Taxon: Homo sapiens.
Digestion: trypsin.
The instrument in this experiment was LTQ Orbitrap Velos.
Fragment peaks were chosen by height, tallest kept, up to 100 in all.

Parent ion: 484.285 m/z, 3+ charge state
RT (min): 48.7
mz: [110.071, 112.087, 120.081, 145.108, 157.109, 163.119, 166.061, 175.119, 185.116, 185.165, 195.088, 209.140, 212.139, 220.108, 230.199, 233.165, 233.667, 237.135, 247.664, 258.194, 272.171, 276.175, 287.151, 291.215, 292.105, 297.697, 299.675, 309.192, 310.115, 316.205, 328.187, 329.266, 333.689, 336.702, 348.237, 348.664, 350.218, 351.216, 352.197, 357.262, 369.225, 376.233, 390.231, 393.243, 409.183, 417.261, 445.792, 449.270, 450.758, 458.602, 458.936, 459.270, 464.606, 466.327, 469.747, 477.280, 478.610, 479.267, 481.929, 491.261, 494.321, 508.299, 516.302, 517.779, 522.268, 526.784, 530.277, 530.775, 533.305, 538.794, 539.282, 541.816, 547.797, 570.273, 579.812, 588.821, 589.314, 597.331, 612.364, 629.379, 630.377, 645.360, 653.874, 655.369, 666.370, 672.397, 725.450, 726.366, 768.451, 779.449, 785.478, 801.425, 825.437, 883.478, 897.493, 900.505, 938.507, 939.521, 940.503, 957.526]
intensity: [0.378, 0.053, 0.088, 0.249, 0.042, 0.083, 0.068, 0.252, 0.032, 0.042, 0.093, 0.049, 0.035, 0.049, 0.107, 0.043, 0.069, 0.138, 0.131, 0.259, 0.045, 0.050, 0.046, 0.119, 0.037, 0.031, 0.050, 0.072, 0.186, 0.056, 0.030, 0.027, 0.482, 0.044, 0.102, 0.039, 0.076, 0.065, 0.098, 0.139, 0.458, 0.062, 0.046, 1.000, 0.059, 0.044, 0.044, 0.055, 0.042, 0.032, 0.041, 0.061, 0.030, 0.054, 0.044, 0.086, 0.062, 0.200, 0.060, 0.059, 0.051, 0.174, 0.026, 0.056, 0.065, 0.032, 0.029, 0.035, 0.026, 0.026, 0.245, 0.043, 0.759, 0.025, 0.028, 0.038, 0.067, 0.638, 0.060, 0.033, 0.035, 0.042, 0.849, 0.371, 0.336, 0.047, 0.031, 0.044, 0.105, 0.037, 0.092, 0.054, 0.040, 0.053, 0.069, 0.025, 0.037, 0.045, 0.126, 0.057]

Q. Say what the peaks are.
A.
110.071 → immonium H
112.087 → immonium R-NH3
120.081 → immonium F
145.108 → cleaved tag
157.109 → y1-H2O
175.119 → y1
185.116 → y3²⁺
195.088 → internal HG
209.140 → internal VH-CO
230.199 → a1
237.135 → internal VH
247.664 → b3²⁺
258.194 → b1
272.171 → y2
276.175 → b4²⁺
310.115 → internal HGD
328.187 → y5-NH3²⁺
329.266 → a2
333.689 → b5²⁺
336.702 → y5²⁺
351.216 → y3-H2O
352.197 → y3-NH3
357.262 → b2
369.225 → y3
390.231 → b6²⁺
393.243 → y6²⁺
409.183 → internal VHGD
417.261 → internal IFR
450.758 → y7²⁺
466.327 → a3
478.610 → precursor-NH3³⁺
479.267 → y8²⁺
494.321 → b3
508.299 → y4-NH3
533.305 → b8-NH3²⁺
538.794 → y9-H2O²⁺
539.282 → y9-NH3²⁺
541.816 → b8²⁺
547.797 → y9²⁺
588.821 → y10-NH3²⁺
597.331 → y10²⁺
655.369 → y5-NH3
666.370 → b5
672.397 → y5
768.451 → y6-NH3
779.449 → b6
785.478 → y6
883.478 → y7-NH3
900.505 → y7
939.521 → y8-H2O
940.503 → y8-NH3
957.526 → y8

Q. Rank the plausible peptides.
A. (+144.10)-LVHGDIFRPPR (prob. 99%)